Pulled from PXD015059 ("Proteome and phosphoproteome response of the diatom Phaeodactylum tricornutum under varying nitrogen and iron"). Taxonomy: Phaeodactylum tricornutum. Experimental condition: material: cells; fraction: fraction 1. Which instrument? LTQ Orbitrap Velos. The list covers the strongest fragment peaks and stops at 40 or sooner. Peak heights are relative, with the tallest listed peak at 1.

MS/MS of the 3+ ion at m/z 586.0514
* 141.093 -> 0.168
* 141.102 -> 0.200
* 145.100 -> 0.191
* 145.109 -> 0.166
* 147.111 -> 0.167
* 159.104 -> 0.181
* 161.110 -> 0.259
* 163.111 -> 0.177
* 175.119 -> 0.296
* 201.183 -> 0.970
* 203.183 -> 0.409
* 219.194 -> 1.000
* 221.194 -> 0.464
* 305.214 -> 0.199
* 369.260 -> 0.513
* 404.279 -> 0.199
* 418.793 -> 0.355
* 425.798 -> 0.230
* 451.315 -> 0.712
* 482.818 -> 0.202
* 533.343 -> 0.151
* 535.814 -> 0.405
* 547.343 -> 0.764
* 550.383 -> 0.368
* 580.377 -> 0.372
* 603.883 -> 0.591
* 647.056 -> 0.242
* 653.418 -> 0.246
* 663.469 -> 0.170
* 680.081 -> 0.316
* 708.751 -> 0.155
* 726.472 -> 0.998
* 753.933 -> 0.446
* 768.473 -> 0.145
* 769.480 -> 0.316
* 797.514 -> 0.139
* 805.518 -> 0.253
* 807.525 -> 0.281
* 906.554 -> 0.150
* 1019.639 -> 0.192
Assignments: {"y1 +K(+304.21)": 451.315, "y2 +V": 550.383, "y3 +L": 663.469, "y5 +NE": 906.554, "y6 +I": 1019.639, "b1^2 +(+304.21)-K(+304.21)": 369.260, "b2^2 +I": 425.798, "b3^2 +N": 482.818, "b4^2 +E": 547.343, "b5^2 +L": 603.883, "b6^2 +V": 653.418, "precursor-NH3^3": 580.377, "cleaved tag": 305.214}
Peptide call: (+304.21)-K(+304.21)INELVK(+304.21)
Probability: 99%
Next best: none close
Precursor error: -3.6 ppm | Precursor neutral mass: 1755.132 Da | Residues the ladder does not order: none